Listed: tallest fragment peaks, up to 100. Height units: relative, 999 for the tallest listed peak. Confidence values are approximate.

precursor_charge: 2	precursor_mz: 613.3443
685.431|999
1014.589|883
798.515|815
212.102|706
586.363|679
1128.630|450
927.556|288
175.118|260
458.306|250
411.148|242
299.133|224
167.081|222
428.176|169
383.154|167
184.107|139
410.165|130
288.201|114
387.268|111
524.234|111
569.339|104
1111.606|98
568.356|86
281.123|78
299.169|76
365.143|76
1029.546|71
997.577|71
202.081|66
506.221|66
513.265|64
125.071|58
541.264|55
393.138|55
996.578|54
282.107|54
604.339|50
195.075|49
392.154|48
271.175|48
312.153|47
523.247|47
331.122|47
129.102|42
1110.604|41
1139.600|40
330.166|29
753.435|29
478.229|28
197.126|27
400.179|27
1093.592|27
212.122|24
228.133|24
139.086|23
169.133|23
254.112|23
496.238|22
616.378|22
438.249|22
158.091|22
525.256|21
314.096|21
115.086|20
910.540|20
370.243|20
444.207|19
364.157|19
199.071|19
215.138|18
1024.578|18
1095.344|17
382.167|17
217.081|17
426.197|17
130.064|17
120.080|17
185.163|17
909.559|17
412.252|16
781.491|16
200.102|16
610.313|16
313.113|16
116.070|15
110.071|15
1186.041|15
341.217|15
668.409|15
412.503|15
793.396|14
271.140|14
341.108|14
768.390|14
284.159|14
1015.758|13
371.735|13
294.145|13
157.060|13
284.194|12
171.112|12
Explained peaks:
- y1, 175.118
- y2, 288.201
- y3, 387.268
- y4, 458.306
- y5, 586.363
- y6, 685.431
- y7, 798.515
- y8, 927.556
- y9, 1014.589
- y10, 1128.630
- b2, 212.102
- b3, 299.133
- b4, 428.176
- b5, 541.264
- b7, 768.390
- y1-NH3, 158.091
- y2-NH3, 271.175
- y3-NH3, 370.243
- y5-NH3, 569.339
- y6-NH3, 668.409
- y7-NH3, 781.491
- y9-H2O, 996.578
- y10-NH3, 1111.606
- b2-NH3, 195.075
- b3-H2O, 281.123
- b3-NH3, 282.107
- b4-H2O, 410.165
- b4-NH3, 411.148
- b5-H2O, 523.247
- b5-NH3, 524.234
- a2, 184.107
- a3, 271.140
- a4, 400.179
- a5, 513.265
- precursor-H2O++, 604.339
- internal-AV, 171.112
- internal-SE-H2O, 199.071
- internal-QA, 200.102
- internal-NS, 202.081
- internal-SE, 217.081
- internal-VQ, 228.133
- internal-AVL, 284.194
- internal-VQA, 299.169
- internal-SEL-H2O, 312.153
- internal-NSE-H2O, 313.113
- internal-SEL, 330.166
- internal-NSE, 331.122
- internal-LVQ, 341.217
- internal-LVQA, 412.252
- internal-NSEL, 444.207
Call: PNSELVQAVLR (0.99)
Modifications: none
Formula: C53H92N16O17
Monoisotopic mass: 1224.6826 Da
Bond coverage: 10 of 10
Residues the ladder does not order: none

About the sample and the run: In terms of species, the sample is from Homo sapiens. Dissociation method: HCD.